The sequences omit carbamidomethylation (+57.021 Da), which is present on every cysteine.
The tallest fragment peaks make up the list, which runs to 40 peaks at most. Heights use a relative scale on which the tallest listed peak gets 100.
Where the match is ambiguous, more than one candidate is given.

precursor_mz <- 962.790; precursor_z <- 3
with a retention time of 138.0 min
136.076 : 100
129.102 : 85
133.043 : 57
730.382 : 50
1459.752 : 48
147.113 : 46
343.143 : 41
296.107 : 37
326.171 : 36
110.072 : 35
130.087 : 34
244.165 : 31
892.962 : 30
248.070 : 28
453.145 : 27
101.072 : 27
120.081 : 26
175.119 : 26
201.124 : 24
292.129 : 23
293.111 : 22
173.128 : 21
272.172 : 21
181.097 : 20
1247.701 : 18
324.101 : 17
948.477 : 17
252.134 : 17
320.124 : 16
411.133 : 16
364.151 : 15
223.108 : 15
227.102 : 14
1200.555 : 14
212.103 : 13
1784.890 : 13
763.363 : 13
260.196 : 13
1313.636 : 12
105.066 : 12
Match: ISCYEASYQPLDPDKCDRDLSLIK
Posterior probability: 0.90
Theoretical neutral mass: 2885.3575 Da
Intensity explained: 72%
Backbone bonds with an ion: 5 of 23
Protein: 6-phosphofructo-2-kinase/fructose-2,6-bisphosphatase 3 (PFKFB3, Q16875)
Protein positions: 191-214
Protein's organism: Homo sapiens
Observed mass: 2885.348 Da
Order not fixed by the main ion series: I1-S2, C3-Q9, P10-D12, P13-L22
Peaks accounted for:
ion	m/z
y1	147.113
y2	260.196
y12	1459.752
y12++	730.382
y15++	892.962
b2	201.124
y1-H2O	129.102
y1-NH3	130.087
y16-NH3++	948.477
b3-H2O	343.143
a2	173.128
SC internal	248.070
YQ internal	292.129
YE internal	293.111
CY-CO internal	296.107
CY internal	324.101
PLD internal	326.171
YEA internal	364.151
SCY internal	411.133
CYE internal	453.145
imm(Q)	101.072
imm(C(cam))	133.043
imm(Y)	136.076

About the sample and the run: The biological material was derived from Homo sapiens. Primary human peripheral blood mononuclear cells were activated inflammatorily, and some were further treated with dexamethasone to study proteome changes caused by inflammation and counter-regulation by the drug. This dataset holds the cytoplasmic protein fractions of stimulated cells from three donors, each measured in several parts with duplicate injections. The sample: material: peripheral blood mononuclear cells; treatment: inflammatory stimulation; extract: cytoplasmic protein fraction; method: Q Exactive, shotgun LC-MS/MS. Enzyme used for proteolysis: trypsin. Ions fragmented via HCD.